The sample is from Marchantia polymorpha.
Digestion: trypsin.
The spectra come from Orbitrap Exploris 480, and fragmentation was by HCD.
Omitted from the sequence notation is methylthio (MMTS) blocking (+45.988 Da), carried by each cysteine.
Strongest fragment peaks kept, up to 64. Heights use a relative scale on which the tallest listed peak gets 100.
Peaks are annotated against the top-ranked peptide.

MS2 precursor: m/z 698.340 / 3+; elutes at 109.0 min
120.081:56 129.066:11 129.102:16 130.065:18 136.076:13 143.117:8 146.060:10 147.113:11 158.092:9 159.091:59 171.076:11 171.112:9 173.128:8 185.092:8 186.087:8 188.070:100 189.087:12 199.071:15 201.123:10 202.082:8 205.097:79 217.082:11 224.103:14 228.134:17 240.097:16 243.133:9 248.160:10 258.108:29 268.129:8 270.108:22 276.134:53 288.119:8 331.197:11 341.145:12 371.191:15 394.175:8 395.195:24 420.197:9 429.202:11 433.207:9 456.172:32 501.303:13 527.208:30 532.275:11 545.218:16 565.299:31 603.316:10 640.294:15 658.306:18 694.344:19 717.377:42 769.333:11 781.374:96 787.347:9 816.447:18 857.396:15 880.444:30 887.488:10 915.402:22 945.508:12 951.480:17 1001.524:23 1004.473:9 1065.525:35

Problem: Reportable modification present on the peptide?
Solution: Yes. To be listed: oxidation on M18.

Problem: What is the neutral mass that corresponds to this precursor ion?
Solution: 2091.998 Da, the result of (m/z minus 1.00728) times 3.

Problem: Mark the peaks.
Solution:
147.113 y1+
248.160 y2+
395.195 y3+
565.299 y5+
694.344 y6+
781.374 y7+
880.444 y8+
951.480 y9+
1065.525 y10+
217.082 b2+
288.119 b3+
545.218 b6+
658.306 b7+
787.347 b8+
915.402 b9+
129.102 y1-H2O+
331.197 y3-CH4SO+
501.303 y5-CH4SO+
717.377 y7-CH4SO+
816.447 y8-CH4SO+
887.488 y9-CH4SO+
1001.524 y10-CH4SO+
199.071 b2-H2O+
270.108 b3-H2O+
341.145 b4-H2O+
456.172 b5-H2O+
527.208 b6-H2O+
640.294 b7-H2O+
769.333 b8-H2O+
189.087 a2+
258.108 int. AAD
371.191 int. LEQ

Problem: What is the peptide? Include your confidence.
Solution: ESAADALEQINAVSEGIM[+15.9949]TK (high)

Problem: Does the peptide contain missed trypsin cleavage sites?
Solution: No missed cleavages.